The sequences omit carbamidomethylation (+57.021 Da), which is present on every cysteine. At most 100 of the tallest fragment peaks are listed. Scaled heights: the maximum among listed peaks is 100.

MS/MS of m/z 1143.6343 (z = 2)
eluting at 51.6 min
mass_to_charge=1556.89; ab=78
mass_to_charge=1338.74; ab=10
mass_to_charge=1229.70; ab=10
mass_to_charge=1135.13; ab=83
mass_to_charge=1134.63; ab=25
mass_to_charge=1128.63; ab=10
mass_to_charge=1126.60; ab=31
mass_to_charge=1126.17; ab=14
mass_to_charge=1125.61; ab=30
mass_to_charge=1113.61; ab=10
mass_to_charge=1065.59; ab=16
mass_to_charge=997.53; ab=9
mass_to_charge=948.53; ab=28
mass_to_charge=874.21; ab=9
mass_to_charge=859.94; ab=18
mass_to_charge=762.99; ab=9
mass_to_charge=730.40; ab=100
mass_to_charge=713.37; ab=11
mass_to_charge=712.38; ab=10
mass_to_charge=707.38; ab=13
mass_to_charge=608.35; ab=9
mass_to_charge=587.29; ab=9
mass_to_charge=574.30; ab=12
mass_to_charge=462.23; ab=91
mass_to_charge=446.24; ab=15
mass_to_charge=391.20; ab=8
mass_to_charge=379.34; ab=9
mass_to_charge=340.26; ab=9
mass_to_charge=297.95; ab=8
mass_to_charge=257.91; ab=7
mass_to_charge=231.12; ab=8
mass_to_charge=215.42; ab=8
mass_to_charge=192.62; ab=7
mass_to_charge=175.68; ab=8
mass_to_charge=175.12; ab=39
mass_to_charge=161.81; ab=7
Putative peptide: KLAAGHELQPLAIVDQRPSSR
Confidence: 90%
Modified residues: none
Calculated monoisotopic mass: 2285.2604 Da
Error: -2.8 ppm
Bonds covered: 7 of 20
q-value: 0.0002
Source protein: Gap junction alpha-1 protein (GJA1, P17302)
Position in protein: 346-366
Taxon: Homo sapiens
Precursor neutral mass: 2285.254 Da
Order not shown by the fragments: K1-E7, L8-Q9, P10-L11, I13-D15, Q16-R17, P18-S20
Assignments:
y1 175.12
y4 446.24
b7 707.38
y6-H2O 712.38
y6-NH3 713.37
y6 730.40
b9 948.53
y10 1128.63
p-H2O++ 1134.63
p-NH3++ 1135.13
b12 1229.70
y12 1338.74
b15 1556.89

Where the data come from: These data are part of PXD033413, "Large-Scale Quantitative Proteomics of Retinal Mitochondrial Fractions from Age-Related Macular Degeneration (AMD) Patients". The origin of the sample is Homo sapiens. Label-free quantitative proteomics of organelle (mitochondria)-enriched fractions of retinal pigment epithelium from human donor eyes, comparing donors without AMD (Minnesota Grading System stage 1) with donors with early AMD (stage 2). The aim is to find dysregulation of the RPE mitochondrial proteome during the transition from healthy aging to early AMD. Recorded for this sample: material: retinal pigment epithelium, organelle-enriched fraction; clinical group: early AMD (Minnesota Grading System stage 2). The proteins had been digested by trypsin. The measurements were made on Orbitrap Fusion Lumos.